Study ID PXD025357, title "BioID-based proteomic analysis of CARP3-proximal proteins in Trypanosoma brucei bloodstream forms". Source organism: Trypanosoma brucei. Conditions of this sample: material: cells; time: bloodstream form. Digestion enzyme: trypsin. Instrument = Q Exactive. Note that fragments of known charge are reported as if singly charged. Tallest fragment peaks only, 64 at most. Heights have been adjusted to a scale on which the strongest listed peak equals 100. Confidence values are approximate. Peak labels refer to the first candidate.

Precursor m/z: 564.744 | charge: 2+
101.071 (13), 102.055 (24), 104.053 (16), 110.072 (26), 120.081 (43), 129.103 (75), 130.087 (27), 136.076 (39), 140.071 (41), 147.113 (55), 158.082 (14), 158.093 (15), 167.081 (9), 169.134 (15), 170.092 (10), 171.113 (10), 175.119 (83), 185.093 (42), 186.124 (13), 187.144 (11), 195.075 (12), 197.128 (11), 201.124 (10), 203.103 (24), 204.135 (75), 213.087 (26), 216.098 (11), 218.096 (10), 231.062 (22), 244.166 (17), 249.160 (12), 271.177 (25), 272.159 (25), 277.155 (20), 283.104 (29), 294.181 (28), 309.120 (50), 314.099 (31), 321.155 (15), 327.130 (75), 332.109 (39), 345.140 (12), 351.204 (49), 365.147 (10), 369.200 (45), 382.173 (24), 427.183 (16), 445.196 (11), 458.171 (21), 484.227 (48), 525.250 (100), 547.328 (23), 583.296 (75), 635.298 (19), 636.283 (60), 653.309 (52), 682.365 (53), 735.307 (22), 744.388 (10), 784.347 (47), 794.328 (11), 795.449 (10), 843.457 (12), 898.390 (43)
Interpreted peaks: 147.11 [y1 +K]; 204.14 [y2 +G]; 351.20 [y3 +F]; 525.25 [y4 +C[+71.0371]]; 653.31 [y5 +Q]; 784.35 [y6 +M]; 898.39 [y7 +N]; 345.14 [b3 +ETN]; 129.10 [y1-18]; 130.09 [y1-17]; 186.12 [y2-18]; 636.28 [y5-17]; 213.09 [b2-18]; 327.13 [b3-18]; 458.17 [b4-18]; 102.06 [a1]; 203.10 [a2]; 101.07 [immonium Q]; 104.05 [immonium M]; 120.08 [immonium F]
Possible identities:
- ETNMQC[+71.0371]FGK (90%)
Mods: propionamide on C6; Molecular formula: C46H73N13O16S2; Matched intensity: 44%; Bonds covered: 7 of 8; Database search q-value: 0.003; Organism: Trypanosoma brucei; Precursor neutral mass: 1127.473 Da